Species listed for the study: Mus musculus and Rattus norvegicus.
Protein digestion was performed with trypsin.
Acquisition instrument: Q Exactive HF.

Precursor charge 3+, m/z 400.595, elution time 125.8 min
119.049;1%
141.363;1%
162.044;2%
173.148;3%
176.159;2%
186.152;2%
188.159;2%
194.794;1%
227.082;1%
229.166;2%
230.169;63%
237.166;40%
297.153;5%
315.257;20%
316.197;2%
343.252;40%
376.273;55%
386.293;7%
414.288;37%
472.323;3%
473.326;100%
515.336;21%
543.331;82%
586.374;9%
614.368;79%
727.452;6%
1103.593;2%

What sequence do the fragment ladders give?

From precursor m/z 400.595 and charge 3+, the neutral mass comes to 1198.763 Da.

b series, read from the N-terminus, beginning at a proton (1.007):
b1 343.252: +342.245 = L/I with the terminal +229.16
b2 414.288: +71.036 = A
b3 543.331: +129.043 = E
b4 614.368: +71.037 = A
b5 727.452: +113.084 = L/I
(MH+ - H2O) less the final b ion: 454.31 = a gap that may be K(+229.16) + P (this step gives no order)

What the steps support is (tmt)-LAEAL[454.31 Da]; they leave the rest open. Mass does not tell L from I, so L stands for either.

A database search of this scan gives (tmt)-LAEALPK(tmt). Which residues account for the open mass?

454.31 Da is PK(tmt), whose residues add up to 454.311.
Peptide mass: 1198.769 Da (calculated).

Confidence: fairly confident, 90%
Could also be: (tmt)-IAAEIPK(tmt) [doubtful, 10%]
Fragment ions (first sequence): intact tag 230.169, y2(2+) 237.166, a1 315.257, b1 343.252, y1 376.273, a2 386.293, b2 414.288, y2 473.326, a3 515.336, b3 543.331, a4 586.374, b4 614.368, b5 727.452